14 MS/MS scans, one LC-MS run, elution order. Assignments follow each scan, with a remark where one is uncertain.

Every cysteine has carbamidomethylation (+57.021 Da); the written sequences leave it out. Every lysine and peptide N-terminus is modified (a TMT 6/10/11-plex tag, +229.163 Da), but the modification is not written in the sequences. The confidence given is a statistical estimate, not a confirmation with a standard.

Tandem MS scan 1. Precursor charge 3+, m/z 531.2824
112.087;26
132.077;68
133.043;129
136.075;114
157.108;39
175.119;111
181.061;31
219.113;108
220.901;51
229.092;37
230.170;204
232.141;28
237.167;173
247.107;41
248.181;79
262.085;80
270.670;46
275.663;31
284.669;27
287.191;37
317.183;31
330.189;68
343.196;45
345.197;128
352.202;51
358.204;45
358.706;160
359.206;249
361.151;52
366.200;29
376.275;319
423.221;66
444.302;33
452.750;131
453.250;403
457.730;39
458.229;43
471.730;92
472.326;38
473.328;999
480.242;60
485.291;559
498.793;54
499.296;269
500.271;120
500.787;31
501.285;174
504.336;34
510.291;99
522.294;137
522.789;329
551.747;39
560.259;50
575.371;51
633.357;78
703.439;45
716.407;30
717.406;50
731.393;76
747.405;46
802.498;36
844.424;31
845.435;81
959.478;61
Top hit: unknown

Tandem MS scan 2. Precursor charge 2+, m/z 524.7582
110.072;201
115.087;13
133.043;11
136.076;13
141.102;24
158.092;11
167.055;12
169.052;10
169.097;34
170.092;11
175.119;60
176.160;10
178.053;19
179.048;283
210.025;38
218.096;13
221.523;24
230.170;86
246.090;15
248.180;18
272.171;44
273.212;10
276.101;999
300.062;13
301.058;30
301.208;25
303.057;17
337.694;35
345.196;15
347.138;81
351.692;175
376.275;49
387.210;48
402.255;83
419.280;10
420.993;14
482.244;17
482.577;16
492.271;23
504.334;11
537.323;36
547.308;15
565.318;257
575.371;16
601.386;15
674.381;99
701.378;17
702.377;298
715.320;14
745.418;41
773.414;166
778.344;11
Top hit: unknown

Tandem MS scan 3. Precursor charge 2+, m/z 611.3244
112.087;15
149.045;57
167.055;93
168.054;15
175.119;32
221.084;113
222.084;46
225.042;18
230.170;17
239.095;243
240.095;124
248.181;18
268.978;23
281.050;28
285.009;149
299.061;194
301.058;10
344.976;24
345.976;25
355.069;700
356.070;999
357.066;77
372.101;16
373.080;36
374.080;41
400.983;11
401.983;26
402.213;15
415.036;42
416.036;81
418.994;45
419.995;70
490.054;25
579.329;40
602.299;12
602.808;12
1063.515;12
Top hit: ETNTQPFR
Match confidence: 0.35
Interpreted peaks: imm. R-NH3 = 112.087, y1+ = 175.119, tag ion = 230.170, y3-NH3+ = 402.213, precursor-NH3++ = 602.808

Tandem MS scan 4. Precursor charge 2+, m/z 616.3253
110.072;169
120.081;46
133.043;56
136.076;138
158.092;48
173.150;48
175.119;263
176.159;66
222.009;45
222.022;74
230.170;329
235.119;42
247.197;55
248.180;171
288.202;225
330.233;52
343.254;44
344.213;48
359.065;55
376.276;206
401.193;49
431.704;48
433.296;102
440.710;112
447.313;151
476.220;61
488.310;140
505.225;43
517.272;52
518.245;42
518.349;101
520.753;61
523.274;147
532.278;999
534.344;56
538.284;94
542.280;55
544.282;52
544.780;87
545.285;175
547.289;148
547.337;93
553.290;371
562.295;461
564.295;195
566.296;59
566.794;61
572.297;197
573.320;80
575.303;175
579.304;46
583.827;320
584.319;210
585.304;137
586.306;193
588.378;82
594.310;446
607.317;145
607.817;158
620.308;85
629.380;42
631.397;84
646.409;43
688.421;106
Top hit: unknown

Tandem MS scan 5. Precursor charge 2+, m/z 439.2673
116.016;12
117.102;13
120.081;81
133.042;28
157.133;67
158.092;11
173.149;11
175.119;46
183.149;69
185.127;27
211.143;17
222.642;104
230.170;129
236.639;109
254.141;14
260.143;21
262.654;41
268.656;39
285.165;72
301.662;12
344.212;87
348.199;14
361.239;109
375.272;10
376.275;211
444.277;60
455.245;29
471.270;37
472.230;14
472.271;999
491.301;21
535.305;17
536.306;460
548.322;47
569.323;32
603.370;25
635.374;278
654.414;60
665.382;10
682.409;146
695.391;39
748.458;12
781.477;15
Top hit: unassigned
A peptide near this m/z would explain some peaks: NQPLVCK, charge 3, m/z 439.60; its peaks: y1+ = 376.275, b2+ = 472.271, y2+ = 536.306, b3+ = 569.323, y3+ = 635.374, b4+ = 682.409, y4+ = 748.458, b5+ = 781.477

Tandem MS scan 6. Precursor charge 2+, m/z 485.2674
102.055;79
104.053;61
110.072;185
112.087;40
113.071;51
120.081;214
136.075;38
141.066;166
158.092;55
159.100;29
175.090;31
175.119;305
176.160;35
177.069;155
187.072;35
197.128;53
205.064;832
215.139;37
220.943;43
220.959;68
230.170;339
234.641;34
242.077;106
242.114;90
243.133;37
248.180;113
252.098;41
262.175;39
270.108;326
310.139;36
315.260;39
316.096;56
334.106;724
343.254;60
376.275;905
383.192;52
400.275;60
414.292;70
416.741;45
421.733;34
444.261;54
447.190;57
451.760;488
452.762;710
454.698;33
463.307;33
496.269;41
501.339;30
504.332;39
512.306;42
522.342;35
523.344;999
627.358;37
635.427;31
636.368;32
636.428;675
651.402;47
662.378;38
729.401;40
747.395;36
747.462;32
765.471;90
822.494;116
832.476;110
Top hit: no reliable match

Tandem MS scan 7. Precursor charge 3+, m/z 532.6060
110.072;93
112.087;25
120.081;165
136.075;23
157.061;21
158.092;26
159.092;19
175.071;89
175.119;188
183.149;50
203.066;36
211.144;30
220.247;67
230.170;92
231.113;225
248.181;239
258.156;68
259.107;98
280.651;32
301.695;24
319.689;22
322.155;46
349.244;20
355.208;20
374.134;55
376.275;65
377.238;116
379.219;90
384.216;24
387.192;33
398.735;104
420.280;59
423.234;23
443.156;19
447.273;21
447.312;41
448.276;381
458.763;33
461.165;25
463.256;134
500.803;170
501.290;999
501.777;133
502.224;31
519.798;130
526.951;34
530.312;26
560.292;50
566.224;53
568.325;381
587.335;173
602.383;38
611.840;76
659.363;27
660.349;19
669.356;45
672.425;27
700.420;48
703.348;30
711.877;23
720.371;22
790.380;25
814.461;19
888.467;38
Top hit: QETDSFVHTFR
Match confidence: 0.75
Interpreted peaks: imm. H = 110.072, imm. R-NH3 = 112.087, imm. F = 120.081, y1-NH3+ = 158.092, y1+ = 175.119, tag ion = 230.170, y4++ = 280.651, y3+ = 423.234, y4+ = 560.292, y5+ = 659.363, b4+ = 703.348, b5+ = 790.380

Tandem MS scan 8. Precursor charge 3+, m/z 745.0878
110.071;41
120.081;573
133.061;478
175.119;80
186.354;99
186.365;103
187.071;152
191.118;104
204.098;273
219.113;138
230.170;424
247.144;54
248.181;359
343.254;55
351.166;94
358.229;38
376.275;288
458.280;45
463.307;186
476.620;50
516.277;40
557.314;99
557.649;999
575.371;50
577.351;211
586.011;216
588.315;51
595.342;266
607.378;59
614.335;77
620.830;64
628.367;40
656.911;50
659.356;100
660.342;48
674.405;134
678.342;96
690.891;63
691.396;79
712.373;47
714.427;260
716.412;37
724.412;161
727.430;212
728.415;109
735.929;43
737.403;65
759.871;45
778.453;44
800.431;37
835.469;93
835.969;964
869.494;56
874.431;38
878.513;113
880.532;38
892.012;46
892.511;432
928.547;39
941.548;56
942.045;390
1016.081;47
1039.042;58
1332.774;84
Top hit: none found

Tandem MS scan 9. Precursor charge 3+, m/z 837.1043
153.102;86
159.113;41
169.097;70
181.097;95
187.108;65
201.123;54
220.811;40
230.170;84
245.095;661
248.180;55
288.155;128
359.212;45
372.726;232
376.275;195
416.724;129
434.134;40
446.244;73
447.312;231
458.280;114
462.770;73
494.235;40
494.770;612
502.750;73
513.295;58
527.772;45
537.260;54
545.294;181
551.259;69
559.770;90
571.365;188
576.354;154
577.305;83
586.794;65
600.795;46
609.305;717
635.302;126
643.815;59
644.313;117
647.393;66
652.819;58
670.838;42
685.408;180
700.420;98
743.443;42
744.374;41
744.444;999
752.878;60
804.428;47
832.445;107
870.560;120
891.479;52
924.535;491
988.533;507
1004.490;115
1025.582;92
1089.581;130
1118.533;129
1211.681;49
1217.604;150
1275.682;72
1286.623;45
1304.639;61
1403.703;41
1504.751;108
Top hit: unknown

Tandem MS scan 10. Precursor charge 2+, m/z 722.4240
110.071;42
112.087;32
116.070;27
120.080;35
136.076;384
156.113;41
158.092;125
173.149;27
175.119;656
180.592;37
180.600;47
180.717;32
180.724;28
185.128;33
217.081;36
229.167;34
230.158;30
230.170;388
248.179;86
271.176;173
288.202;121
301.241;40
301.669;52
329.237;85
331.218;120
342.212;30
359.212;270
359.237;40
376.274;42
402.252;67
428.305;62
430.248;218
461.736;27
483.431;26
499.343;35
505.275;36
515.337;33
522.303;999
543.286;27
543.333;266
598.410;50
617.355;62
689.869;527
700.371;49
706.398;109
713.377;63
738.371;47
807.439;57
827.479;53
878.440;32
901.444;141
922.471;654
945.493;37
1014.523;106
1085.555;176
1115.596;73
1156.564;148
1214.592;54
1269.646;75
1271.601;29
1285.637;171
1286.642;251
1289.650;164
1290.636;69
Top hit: VVAVGGDTVEIR
Match confidence: 0.85
Interpreted peaks: imm. R-NH3 = 112.087, y1-NH3+ = 158.092, y1+ = 175.119, tag ion = 230.170, y2-NH3+ = 271.176, y2+ = 288.202, a1+ = 301.241, b1+ = 329.237, b2+ = 428.305, b3+ = 499.343, b4+ = 598.410, y5+ = 617.355, b7+ = 827.479, y9+ = 945.493, y11+ = 1115.596
Probably mixed in: EALYTDYALR, charge 2, m/z 722.39; its peaks: y3+ = 359.237, b2+ = 430.248, y4+ = 522.303, b3+ = 543.333, b4+ = 706.398, y6+ = 738.371, b5+ = 807.439, b6+ = 922.471, y8+ = 1014.523, y9+ = 1085.555, b8+ = 1156.564, b9+ = 1269.646

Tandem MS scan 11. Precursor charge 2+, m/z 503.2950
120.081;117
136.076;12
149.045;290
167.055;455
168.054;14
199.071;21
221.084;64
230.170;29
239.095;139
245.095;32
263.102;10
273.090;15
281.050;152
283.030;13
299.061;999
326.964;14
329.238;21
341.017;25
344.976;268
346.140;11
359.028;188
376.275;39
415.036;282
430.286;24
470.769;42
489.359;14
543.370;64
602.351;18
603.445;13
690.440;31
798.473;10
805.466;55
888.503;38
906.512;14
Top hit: not identified

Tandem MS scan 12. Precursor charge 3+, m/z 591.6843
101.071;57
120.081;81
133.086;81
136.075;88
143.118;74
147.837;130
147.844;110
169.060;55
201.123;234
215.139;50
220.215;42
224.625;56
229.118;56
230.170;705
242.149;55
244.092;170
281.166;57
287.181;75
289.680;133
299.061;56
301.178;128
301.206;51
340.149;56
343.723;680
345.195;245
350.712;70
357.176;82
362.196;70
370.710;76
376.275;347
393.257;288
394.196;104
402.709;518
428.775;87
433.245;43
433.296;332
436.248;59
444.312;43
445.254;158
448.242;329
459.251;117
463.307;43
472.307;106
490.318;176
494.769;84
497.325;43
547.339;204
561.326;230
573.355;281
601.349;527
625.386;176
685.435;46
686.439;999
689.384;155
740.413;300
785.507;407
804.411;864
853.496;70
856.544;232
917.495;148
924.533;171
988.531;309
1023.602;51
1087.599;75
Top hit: not identified

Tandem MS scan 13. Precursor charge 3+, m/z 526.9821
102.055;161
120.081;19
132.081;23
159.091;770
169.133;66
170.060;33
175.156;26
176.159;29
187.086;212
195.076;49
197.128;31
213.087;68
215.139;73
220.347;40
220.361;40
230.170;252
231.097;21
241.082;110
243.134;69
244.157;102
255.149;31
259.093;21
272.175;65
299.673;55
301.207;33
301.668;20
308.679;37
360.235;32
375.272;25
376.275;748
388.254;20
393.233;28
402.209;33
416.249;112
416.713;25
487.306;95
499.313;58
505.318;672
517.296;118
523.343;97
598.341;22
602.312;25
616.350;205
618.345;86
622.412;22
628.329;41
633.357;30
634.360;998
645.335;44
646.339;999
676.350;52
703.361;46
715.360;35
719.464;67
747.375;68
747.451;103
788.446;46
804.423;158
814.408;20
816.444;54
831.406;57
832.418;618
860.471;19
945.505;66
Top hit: YPADAIPVFK
Match confidence: 0.90
Interpreted peaks: imm. F = 120.081, tag ion = 230.170, y4++ = 360.235, y1+ = 376.275, b1+ = 393.233, y2+ = 523.343, y3+ = 622.412, b4+ = 676.350, y4+ = 719.464, b6+ = 860.471

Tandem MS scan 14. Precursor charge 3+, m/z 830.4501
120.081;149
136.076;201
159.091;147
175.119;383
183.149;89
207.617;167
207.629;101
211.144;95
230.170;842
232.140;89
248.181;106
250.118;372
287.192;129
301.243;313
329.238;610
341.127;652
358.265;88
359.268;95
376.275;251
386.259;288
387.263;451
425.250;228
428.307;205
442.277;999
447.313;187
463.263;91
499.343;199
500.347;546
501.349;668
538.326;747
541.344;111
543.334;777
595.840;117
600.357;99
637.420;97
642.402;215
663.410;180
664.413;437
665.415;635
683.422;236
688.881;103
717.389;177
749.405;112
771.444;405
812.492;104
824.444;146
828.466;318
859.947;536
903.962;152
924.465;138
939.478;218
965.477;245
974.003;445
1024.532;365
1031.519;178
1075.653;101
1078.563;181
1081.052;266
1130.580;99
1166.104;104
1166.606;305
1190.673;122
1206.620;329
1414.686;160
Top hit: not identified

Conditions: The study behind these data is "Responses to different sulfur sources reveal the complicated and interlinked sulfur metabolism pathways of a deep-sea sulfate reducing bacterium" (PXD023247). The analysed material came from Oceanidesulfovibrio marinus. Recorded for this sample: run type: fraction series; strain: CS1; material: cells. Proteins were proteolysed with trypsin. Mass spectrometer Q Exactive Plus, fragmentation HCD.